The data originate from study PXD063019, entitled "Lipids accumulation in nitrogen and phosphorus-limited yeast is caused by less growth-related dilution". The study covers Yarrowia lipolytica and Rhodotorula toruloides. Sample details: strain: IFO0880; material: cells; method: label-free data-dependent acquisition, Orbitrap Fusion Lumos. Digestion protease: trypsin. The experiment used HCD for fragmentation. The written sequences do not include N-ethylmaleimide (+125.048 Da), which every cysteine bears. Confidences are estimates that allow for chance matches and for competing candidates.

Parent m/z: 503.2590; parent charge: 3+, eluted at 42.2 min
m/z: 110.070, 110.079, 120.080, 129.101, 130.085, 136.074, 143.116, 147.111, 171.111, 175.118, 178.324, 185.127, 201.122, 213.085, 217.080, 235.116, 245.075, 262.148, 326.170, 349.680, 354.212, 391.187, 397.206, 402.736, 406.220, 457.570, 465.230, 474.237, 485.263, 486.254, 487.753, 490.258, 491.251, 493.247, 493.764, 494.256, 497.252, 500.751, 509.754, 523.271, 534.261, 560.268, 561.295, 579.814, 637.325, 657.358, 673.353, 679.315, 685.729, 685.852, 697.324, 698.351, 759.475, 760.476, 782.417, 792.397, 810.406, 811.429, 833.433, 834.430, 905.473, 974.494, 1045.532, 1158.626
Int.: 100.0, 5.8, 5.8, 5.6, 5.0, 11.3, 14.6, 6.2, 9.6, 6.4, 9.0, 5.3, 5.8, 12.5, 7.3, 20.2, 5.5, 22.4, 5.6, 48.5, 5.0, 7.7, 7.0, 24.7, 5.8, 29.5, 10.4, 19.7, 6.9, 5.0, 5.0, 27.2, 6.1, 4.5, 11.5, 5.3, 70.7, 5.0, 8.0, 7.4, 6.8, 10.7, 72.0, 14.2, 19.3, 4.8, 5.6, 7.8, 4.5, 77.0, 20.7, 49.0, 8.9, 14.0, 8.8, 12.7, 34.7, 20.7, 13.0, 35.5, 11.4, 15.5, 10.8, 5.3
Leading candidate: HPDLAYIHAVESR (confidence 99%)
Modified residues: none
Molecular formula: C67H102N20O20
Calculated monoisotopic mass: 1506.7579 Da
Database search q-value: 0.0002
Annotation:
Imm-H	110.070
y12++	685.852
y5	561.295
precursor-H2O+++	497.252
y6	698.351
y6++	349.680
b7	810.406
y12+++	457.570
y4	490.258
y2	262.148
b6	697.324
y7	811.429
b2	235.116
b8++	474.237
y11++	637.325
y8	974.494
int(AV-CO)	143.116
y10++	579.814
b7-H2O	792.397
int(PD)	213.085
Imm-Y	136.074
y9	1045.532
int(PDLAY)	560.268
b8-H2O++	465.230
int(AV)	171.111
a7	782.417
b9++	509.754
b6-H2O	679.315
y3	391.187
y9++	523.271
int(ES)	217.080
int(PDLA)	397.206
b5	534.261
y1	175.118
y7++	406.220
int(PDLAYI)	673.353
int(PDL)	326.170
y10	1158.626
int(LA)	185.127
y8++	487.753
b9-H2O++	500.751